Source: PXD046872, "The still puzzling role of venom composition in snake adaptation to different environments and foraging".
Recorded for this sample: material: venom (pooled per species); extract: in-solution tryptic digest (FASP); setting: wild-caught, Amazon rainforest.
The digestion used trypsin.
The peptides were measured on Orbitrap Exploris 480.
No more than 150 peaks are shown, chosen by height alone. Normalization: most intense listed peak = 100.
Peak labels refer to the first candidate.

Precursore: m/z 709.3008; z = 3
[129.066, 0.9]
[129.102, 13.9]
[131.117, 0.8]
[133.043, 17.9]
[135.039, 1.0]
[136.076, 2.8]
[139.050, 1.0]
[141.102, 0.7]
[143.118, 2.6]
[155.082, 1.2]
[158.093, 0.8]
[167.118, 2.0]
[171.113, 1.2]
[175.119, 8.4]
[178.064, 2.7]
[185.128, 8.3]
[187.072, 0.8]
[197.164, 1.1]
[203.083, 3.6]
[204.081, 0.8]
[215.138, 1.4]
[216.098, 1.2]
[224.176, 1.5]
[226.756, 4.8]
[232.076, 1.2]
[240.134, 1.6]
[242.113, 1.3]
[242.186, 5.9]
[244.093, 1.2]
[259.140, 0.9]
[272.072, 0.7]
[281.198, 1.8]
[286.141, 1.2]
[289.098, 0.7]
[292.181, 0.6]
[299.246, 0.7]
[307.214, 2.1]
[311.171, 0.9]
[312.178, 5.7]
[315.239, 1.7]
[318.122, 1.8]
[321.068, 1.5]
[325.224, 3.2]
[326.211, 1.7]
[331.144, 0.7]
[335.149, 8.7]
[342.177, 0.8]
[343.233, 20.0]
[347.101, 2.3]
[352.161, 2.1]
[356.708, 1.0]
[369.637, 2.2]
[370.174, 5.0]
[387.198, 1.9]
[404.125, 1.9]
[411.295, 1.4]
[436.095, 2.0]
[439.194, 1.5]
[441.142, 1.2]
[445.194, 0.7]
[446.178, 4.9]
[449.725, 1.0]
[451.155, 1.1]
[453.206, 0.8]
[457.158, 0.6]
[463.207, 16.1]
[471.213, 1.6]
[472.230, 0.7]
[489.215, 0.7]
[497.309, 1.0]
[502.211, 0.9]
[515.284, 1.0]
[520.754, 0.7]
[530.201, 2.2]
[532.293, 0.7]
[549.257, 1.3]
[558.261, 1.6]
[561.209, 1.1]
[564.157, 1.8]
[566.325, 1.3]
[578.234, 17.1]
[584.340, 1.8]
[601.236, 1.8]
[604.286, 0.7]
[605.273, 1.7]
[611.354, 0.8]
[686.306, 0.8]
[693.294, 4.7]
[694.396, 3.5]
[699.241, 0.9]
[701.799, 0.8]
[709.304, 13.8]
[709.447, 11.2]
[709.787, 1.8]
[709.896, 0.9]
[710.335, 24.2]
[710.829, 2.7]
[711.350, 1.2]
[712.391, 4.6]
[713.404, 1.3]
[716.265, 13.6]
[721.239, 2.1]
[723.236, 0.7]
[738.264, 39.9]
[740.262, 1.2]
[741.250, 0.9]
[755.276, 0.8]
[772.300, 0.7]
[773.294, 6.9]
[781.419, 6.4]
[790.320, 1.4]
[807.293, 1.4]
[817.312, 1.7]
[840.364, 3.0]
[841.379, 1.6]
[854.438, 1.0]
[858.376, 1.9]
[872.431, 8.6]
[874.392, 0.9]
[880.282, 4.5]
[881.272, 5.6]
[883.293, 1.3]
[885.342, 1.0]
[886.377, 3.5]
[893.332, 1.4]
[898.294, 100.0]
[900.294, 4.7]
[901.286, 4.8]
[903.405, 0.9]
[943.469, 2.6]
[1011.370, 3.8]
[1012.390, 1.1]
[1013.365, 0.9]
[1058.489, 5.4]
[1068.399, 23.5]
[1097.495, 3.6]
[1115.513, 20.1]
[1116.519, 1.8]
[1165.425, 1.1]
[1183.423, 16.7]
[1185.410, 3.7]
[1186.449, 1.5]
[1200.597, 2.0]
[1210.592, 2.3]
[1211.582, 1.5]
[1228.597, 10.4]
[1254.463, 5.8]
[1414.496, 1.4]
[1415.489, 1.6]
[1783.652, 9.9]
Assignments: 175.119: y1 +R | 335.149: y2 +C[Carbamidomethyl] | 463.207: y3 +Q | 578.234: y4 +D | 738.264: y5 +C[Carbamidomethyl] | 369.637: y5^2 | 898.294: y6 +C[Carbamidomethyl] | 1011.370: y7 +L | 1068.399: y8 +G | 1183.423: y9 +D | 1254.463: y10 +A | 1414.496: y11 +C[Carbamidomethyl] | 1783.652: y15 | 242.186: b2 +KL | 343.233: b3 +T | 497.309: b5 +PG | 584.340: b6 +S | 712.391: b7 +Q | 872.431: b8 +C[Carbamidomethyl] | 943.469: b9 +A | 472.230: b9^2 | 1058.489: b10 +D | 1115.513: b11 +G | 558.261: b11^2 | 1228.597: b12 +L | 158.093: y1-NH3 | 318.122: y2-NH3 | 445.194: y3-H2O | 446.178: y3-NH3 | 561.209: y4-NH3 | 721.239: y5-NH3 | 880.282: y6-H2O | 881.272: y6-NH3 | 441.142: y6-NH3^2 | 1165.425: y9-H2O | 699.241: y11-NH3^2 | 224.176: b2-H2O | 325.224: b3-H2O | 326.211: b3-NH3 | 566.325: b6-H2O | 1097.495: b11-H2O | 549.257: b11-H2O^2 | 1210.592: b12-H2O | 686.306: b13-NH3^2 | 315.239: a3 | 1200.597: a12 | 709.304: precursor^3 | 143.118: internal GL-CO | 155.082: internal PG | 171.113: internal GL | 187.072: internal AD | 204.081: internal C[Carbamidomethyl]A-CO | 215.138: internal LT | 216.098: internal SQ | 232.076: internal C[Carbamidomethyl]A | 242.113: internal PGS | 244.093: internal DQ | 286.141: internal DGL | 289.098: internal QC[Carbamidomethyl] | 321.068: internal C[Carbamidomethyl]C[Carbamidomethyl] | 331.144: internal GLC[Carbamidomethyl] | 347.101: internal C[Carbamidomethyl]AD | 370.174: internal PGSQ | 404.125: internal C[Carbamidomethyl]DQ | 436.095: internal C[Carbamidomethyl]C[Carbamidomethyl]D | 530.201: internal PGSQC[Carbamidomethyl] | 564.157: internal C[Carbamidomethyl]C[Carbamidomethyl]DQ | 601.236: internal PGSQC[Carbamidomethyl]A | 133.043: imm. C(cam) | 1116.519: b11+i | 1415.489: y11+i
Peptide candidates:
1) KLTPGSQC[Carbamidomethyl]ADGLC[Carbamidomethyl]C[Carbamidomethyl]DQC[Carbamidomethyl]R	99%
Mods: carbamidomethylation on C8, carbamidomethylation on C13, carbamidomethylation on C14 and carbamidomethylation on C17
Theoretical neutral mass: 2124.8809 Da
Precursor error: -0.2 ppm
Cleavages seen: 15 of 17
Precursor neutral mass: 2124.881 Da
Cleavage: one end was not made by the enzyme